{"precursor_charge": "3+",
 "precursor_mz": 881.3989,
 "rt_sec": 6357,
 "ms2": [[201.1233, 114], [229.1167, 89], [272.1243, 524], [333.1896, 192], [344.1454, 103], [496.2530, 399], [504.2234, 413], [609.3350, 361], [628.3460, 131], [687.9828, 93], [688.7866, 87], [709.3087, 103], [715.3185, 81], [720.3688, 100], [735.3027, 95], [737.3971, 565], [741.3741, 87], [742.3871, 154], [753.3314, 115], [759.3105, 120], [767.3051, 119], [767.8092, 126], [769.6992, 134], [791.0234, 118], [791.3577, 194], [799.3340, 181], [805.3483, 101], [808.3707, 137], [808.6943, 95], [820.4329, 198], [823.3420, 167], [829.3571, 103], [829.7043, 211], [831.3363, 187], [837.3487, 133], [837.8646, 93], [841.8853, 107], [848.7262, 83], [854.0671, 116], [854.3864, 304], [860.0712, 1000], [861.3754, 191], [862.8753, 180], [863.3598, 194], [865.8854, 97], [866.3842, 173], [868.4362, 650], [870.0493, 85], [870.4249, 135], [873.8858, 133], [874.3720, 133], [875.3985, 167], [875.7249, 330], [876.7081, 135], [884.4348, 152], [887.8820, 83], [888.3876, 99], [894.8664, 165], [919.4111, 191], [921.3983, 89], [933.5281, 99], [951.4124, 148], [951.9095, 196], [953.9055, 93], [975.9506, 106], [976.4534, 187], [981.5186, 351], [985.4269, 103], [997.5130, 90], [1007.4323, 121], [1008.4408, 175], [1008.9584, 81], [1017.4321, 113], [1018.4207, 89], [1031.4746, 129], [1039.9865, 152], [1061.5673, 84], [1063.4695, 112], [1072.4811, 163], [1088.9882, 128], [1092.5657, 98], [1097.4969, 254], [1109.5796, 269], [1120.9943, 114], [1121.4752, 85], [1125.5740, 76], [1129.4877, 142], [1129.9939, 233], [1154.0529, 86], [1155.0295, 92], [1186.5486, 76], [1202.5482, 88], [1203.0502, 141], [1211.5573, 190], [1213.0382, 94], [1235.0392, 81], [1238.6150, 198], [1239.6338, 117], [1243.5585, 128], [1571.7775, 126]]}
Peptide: GVDLDQLLDM[Oxidation]SYEQLMQLYSAR + a calcium ion in place of two protons (+37.947 Da) (site open) [90%]
Fragment annotation:
- y3, 333.19
- y4, 496.25
- y5, 609.34
- y6, 737.40
- y7, 868.44
- y8, 981.52
- y9, 1109.58
- y10, 1238.62
- y14 2+, 894.87
- y15 2+, 951.41
- y18 2+, 1129.49
- y19 3+, 791.02
- y20 2+, 1243.56
- b3, 272.12
- b7, 741.37
- b9, 1007.43
- y6-NH3, 720.37
- y9-NH3, 1092.57
- y15-CH4SO 2+, 919.41
- y17-NH3 2+, 1063.47
- y18-CH4SO 2+, 1097.50
- y18-NH3 2+, 1120.99
- y20-CH4SO 2+, 1211.56
- y20-NH3 2+, 1235.04
- precursor-CH4SO 3+, 860.07
- precursor-H2O 3+, 875.40
- precursor-NH3 3+, 875.72
- int DLD, 344.15
- y19 3+ M+1, 791.36
- y15 2+ M+1, 951.91
- y18 2+ M+1, 1129.99

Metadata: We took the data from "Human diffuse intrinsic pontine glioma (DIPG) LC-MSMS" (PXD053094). The origin of the sample is Homo sapiens. Sample details: material: anti-Flag immunoprecipitate from whole-cell lysate; extract: Flag affinity pull-down, SDS-PAGE gel bands. Proteins were digested with trypsin. Which instrument and fragmentation? Q Exactive HF and HCD.